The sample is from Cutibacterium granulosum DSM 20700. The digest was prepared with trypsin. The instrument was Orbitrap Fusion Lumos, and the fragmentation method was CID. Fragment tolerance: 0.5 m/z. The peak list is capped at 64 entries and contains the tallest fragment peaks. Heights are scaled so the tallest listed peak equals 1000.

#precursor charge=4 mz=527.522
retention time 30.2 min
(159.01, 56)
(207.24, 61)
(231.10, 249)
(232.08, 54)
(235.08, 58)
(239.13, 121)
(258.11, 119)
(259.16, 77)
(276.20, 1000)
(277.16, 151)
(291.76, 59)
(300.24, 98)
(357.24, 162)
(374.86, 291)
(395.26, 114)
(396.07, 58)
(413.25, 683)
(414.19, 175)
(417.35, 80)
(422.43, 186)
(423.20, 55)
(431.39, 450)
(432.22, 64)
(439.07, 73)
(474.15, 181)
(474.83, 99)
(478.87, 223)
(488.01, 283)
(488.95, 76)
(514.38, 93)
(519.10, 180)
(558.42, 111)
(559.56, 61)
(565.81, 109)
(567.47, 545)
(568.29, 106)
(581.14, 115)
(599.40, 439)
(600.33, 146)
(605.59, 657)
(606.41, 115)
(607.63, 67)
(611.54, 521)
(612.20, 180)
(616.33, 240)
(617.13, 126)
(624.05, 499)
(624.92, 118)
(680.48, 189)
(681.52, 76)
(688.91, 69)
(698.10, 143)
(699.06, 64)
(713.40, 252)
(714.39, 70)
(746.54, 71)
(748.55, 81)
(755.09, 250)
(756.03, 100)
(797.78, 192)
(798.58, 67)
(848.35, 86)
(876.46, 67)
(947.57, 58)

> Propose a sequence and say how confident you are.
FKHTPHLLGEAYNWHTR
Probability correct: 99%

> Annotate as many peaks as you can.
599.40: y4+, 300.24: y4++, 713.40: y5+, 357.24: y5++, 876.46: y6+, 947.57: y7+, 567.47: y9++, 624.05: y10++, 680.48: y11++, 797.78: y13++, 514.38: b4+, 374.86: b6++, 431.39: b7++, 488.01: b8++, 581.14: b10++, 616.33: b11++, 698.10: b12++, 755.09: b13++, 558.42: y9-H2O++, 478.87: b8-H2O++, 688.91: b12-H2O++, 276.20: y2+ or b2+, 395.26: b3-H2O+ or y3-H2O+, 413.25: y3+ or b3+, 565.81: y14+++ or b14+++, 848.35: y14++ or b14++, 159.01: immonium W, 600.33: y4+ 13C, 714.39: y5+ 13C

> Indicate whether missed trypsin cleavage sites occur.
1, after K2.

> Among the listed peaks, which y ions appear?
y4, y5, y6, y7, y9, y10, y11 and y13.